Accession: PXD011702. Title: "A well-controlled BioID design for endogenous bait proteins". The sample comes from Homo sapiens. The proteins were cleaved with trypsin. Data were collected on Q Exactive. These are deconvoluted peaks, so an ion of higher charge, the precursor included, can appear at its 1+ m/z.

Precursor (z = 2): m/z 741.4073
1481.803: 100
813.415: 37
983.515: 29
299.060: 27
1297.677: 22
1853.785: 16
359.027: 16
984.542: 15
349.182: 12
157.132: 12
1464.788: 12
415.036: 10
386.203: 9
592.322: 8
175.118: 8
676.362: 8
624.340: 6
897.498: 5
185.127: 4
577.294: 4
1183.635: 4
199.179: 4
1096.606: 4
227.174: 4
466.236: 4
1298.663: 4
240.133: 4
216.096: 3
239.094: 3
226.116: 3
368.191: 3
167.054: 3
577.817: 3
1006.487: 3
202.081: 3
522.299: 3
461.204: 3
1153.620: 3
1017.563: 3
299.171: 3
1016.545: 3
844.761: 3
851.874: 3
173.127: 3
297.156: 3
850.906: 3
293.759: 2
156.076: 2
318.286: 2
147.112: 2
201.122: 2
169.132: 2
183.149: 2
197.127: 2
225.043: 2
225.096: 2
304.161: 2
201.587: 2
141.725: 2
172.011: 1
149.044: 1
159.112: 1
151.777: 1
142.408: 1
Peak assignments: [(175.118, "y1 +R"), (349.182, "y3 +SS"), (577.294, "y5 +LD"), (676.362, "y6 +V"), (813.415, "y7 +H"), (983.515, "y9 +GI"), (1096.606, "y10 +L"), (1183.635, "y11 +S"), (592.322, "y11²⁺"), (1297.677, "y12 +N"), (185.127, "b2 +AI"), (299.171, "b3 +N"), (386.203, "b4 +S"), (368.191, "b4-H2O"), (157.132, "a2"), (1481.803, "prec")]
Top candidate: AINSLGIHVLDSSR (prob. 99%)
Mods: none
Formula: C63H108N20O21
Precursor mass error: +0.2 ppm
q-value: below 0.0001